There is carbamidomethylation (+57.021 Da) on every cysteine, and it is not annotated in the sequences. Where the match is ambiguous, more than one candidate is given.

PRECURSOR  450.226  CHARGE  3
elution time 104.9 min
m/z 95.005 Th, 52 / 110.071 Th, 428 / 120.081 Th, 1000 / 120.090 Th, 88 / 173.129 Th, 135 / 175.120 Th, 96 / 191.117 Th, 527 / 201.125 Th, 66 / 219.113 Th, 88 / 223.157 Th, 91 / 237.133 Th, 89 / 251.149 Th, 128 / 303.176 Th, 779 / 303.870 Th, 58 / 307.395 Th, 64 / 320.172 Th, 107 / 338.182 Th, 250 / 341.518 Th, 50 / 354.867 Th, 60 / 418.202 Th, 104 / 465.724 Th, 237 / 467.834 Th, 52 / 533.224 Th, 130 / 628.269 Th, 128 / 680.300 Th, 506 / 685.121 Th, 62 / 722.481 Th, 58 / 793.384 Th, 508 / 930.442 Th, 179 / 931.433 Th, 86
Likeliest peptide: AFTVHLFDDQR
Probability correct: 0.99
Elemental formula: C61H89N17O18
Matched intensity: 88%
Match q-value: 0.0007
Neutral mass: 1347.656 Da
Peptide ends: one end was not made by the enzyme
Residues the ladder does not order: A1-F2, T3-V4
Fragment assignments: imm H at 110.07 | imm F at 120.08 | int(TV-CO) at 173.13 | y1 at 175.12 | a2 at 191.12 | int(TV) at 201.13 | b2 at 219.11 | int(HL-CO) at 223.16 | int(VH) at 237.13 | int(HL) at 251.15 | y2 at 303.18 | int(TVH-H2O) at 320.17 | int(TVH) at 338.18 | y3 at 418.20 | y7(2+) at 465.72 | y4 at 533.22 | y5 at 680.30 | y6 at 793.38 | y7 at 930.44

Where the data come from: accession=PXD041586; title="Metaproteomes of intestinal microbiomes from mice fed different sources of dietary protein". Sample conditions: strain: C57BL/6J; material: feces; treatment: 20% casein protein diet. Proteolysis: trypsin. Instrument = Q Exactive HF; fragmentation = HCD.